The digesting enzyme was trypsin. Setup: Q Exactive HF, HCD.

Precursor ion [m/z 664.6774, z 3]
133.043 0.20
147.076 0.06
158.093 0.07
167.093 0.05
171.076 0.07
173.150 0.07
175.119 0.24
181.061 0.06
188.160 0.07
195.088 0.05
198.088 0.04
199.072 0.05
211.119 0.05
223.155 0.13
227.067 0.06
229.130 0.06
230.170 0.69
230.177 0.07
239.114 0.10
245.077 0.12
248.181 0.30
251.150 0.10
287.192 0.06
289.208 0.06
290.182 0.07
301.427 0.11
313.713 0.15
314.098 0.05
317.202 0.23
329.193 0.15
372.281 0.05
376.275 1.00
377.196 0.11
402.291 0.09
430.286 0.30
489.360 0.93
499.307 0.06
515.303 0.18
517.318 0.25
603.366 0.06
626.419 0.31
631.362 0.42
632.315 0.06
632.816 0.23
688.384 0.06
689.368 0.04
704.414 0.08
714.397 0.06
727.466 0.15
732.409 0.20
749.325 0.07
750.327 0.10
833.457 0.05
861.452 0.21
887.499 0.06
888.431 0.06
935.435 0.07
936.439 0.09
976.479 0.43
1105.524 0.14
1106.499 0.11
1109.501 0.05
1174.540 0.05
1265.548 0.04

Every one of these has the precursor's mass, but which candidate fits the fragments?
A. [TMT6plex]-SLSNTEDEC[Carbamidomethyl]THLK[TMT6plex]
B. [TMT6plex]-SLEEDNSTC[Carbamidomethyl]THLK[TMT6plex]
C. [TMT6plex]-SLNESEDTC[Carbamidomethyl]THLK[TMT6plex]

It is A, [TMT6plex]-SLSNTEDEC[Carbamidomethyl]THLK[TMT6plex]. For the b and y ions, the match counts are 15 for A, 11 for B and 10 for C.

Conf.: 99%
Ion assignments:
C(cam) immonium 133.043
internal TH-CO 211.119
internal HL-CO 223.155
internal ED-H2O 227.067
intact tag 230.170
internal TH 239.114
internal ED 245.077
internal HL 251.150
a1+ 289.208
y3++ 313.713
b1+ 317.202
y1+ 376.275
a2+ 402.291
b2+ 430.286
y2+ 489.360
b3-H2O+ 499.307
b3+ 517.318
a4+ 603.366
y3+ 626.419
b4+ 631.362
a5+ 704.414
b5-H2O+ 714.397
y4+ 727.466
b5+ 732.409
a6+ 833.457
b6+ 861.452
y5+ 887.499
b7+ 976.479
b8+ 1105.524
b9+ 1265.548